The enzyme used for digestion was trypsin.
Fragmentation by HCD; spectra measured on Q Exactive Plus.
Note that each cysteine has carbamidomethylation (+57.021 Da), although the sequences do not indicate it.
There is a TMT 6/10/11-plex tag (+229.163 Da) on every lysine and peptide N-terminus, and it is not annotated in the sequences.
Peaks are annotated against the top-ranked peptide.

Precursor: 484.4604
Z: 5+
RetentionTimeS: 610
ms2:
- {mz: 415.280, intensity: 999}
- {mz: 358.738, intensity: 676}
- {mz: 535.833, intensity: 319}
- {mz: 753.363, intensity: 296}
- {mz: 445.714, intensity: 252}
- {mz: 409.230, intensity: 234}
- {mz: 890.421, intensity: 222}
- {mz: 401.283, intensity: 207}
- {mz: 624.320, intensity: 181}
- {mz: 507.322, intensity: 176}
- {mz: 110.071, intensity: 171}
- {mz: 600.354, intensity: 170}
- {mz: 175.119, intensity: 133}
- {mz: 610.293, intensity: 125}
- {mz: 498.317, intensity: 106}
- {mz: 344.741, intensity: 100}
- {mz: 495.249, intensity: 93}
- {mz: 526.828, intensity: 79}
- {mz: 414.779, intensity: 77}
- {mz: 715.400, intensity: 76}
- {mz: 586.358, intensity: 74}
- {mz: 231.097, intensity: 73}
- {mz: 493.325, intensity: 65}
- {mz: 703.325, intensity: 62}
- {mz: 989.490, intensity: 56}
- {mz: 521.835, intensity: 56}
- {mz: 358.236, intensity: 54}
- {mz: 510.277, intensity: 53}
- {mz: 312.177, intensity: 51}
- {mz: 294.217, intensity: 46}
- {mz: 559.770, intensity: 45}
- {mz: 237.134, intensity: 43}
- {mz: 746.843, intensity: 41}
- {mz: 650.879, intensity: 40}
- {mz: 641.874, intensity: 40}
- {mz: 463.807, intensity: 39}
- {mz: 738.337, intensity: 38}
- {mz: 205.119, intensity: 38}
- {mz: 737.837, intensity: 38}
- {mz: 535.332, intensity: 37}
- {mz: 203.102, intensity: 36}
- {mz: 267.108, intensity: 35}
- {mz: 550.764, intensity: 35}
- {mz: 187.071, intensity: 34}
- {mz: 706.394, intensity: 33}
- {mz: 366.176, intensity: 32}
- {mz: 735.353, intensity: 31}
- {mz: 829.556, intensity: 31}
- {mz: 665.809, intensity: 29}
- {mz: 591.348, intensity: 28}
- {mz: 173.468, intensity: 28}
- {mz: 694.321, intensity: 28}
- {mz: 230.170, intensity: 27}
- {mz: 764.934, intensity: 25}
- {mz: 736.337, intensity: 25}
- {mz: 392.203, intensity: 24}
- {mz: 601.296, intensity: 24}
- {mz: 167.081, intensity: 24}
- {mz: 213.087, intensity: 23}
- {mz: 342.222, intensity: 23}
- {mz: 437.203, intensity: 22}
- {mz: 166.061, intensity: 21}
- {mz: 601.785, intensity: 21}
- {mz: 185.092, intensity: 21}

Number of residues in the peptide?
Number of residues: 17.

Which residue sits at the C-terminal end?
R, arginine.

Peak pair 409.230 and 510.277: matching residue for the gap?
The gap is 101.047, which matches threonine (T), residue mass 101.048.

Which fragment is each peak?
175.119 [y1 +R], 312.177 [y2 +H], 409.230 [y3 +P], 205.119 [y3++], 510.277 [y4 +T], 624.320 [y5 +N], 753.363 [y6 +E], 890.421 [y7 +H], 445.714 [y7++], 989.490 [y8 +V], 495.249 [y8++], 559.770 [y9++ +E], 610.293 [y10++ +T], 703.325 [y12++ +GE], 746.843 [y13++ +S], 294.217 [b1++ +K], 358.738 [b2++ +E], 829.556 [b3 +L], 415.280 [b3++], 463.807 [b4++ +P], 507.322 [b5++ +S], 535.833 [b6++ +G], 600.354 [b7++ +E], 650.879 [b8++ +T], 715.400 [b9++ +E], 764.934 [b10++ +V], 392.203 [y3-NH3], 735.353 [y6-H2O], 736.337 [y6-NH3], 437.203 [y7-NH3++], 550.764 [y9-H2O++], 601.785 [y10-NH3++], 665.809 [y11-H2O++], 694.321 [y12-H2O++], 737.837 [y13-H2O++], 498.317 [b5-H2O++], 526.828 [b6-H2O++], 591.348 [b7-H2O++], 641.874 [b8-H2O++], 706.394 [b9-H2O++], 167.081 [int. PS-H2O], 185.092 [int. PS], 187.071 [int. GE], 203.102 [int. ET-CO], 213.087 [int. ET-H2O], 231.097 [int. ET], 237.134 [int. VH], 267.108 [int. HE], 366.176 [int. EVH], 110.071 [imm(H)], 230.170 [whole tag], 738.337 [y13-H2O++ iso1]

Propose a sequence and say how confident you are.
KELPSGETEVHENTPHR
Estimated confidence: secure, 99%
Alternative assignments: none